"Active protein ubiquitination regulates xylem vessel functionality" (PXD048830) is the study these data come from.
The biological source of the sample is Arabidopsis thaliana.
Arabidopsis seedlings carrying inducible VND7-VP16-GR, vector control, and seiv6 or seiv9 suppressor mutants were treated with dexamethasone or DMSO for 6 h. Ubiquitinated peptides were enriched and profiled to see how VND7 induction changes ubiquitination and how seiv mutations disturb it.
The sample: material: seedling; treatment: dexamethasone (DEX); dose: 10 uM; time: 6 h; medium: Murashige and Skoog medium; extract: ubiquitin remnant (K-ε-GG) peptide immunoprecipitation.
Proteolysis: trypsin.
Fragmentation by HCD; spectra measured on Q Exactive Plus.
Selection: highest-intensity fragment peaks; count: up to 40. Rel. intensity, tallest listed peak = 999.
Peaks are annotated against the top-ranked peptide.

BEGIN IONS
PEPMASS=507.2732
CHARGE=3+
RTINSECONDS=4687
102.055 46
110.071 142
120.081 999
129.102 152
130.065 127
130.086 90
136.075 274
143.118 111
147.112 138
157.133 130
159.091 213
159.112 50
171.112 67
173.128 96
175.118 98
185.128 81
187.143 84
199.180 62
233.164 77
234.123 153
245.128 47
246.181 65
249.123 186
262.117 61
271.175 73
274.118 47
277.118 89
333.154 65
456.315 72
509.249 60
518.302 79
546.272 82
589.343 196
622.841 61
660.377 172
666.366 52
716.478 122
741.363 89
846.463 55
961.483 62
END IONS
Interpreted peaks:
175.118 y1
518.302 y3
589.343 y4
660.377 y5
846.463 y6
961.483 y7
262.117 b2
333.154 b3
234.123 a2
157.133 int. AI-CO
185.128 int. AI
120.081 imm F
159.091 imm W
Suggested sequence: NFAILDWAAK(gg)TR
Confidence: 0.99
Also possible: none close
Modified residues: a diglycine remnant of ubiquitin on K10
Theoretical neutral mass: 1518.7943 Da
Matched intensity: 48%
Precursor neutral mass: 1518.798 Da
Termini: one end was not made by the enzyme